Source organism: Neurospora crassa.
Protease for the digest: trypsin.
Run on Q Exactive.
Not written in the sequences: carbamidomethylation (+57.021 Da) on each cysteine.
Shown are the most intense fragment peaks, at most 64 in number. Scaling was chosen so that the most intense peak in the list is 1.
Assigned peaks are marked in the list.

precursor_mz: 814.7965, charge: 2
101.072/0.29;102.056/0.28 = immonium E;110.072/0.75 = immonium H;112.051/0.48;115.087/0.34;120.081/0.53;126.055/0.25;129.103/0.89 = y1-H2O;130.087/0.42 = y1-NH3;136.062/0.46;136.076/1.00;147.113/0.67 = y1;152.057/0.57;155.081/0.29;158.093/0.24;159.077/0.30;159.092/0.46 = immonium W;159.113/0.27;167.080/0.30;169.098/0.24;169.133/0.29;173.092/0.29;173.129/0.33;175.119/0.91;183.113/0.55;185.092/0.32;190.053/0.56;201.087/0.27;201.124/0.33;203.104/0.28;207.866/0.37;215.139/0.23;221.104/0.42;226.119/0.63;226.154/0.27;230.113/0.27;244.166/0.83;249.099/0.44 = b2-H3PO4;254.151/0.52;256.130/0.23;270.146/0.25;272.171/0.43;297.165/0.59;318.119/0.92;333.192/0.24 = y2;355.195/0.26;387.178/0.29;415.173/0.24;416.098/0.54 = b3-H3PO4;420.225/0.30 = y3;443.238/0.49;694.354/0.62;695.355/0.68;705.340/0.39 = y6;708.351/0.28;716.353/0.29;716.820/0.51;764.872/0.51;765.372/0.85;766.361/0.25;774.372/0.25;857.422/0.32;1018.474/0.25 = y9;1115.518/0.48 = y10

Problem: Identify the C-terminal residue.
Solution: It is lysine (K).

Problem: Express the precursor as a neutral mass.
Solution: The expression (m/z − 1.00728) × 2 evaluates to 1627.578 Da.

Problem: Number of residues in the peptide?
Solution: Number of residues: 13.

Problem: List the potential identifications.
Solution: (ac)-S(ph)HS(ph)PPESPGMSWK
Est. probability: 0.99
Next best: none

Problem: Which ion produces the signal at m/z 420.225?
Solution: Identity of m/z 420.225: y3 - the last 3 residues (SWK), charge 1+.

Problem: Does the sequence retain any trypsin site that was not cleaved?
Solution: No site was missed.